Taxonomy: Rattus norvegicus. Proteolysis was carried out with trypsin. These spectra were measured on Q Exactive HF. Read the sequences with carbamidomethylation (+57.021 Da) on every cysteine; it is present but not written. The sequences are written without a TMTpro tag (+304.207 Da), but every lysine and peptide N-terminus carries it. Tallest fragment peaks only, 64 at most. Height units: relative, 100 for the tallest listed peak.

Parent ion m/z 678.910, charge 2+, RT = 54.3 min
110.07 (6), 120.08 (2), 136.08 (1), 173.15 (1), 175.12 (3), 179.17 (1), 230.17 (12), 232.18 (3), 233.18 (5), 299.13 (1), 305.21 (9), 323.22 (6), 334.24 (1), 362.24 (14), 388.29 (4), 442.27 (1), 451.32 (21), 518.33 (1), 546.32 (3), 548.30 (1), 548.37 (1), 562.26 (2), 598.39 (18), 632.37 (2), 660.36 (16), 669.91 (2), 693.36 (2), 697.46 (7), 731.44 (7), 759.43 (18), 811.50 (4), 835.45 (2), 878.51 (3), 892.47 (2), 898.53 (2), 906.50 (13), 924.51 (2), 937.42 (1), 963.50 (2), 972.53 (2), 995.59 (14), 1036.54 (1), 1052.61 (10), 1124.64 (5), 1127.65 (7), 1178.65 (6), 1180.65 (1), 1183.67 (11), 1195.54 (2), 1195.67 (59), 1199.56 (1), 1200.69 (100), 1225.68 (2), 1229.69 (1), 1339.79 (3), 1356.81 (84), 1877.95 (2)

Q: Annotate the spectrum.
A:
prec: 1356.81
y1: 451.32
b5: 759.43
y2: 598.39
b4: 660.36
y6: 995.59
b1: 362.24
b6: 906.50
tag ion: 305.21
a5: 731.44
y3: 697.46
y4: 811.50
a6: 878.51
b3: 546.32
immonium F: 120.08
a4: 632.37
y5: 898.53
prec-H2O++: 669.91
int. PSN: 299.13
a3: 518.33
a1: 334.24

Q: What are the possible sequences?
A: GPSNVFK, 99%

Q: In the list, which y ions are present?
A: y1, y2, y3, y4, y5 and y6.

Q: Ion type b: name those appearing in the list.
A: b1, b3, b4, b5 and b6.

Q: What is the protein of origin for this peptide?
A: Exosome RNA helicase MTR4 (Mtrex, A0A8I5ZXU0), residues 370 to 376.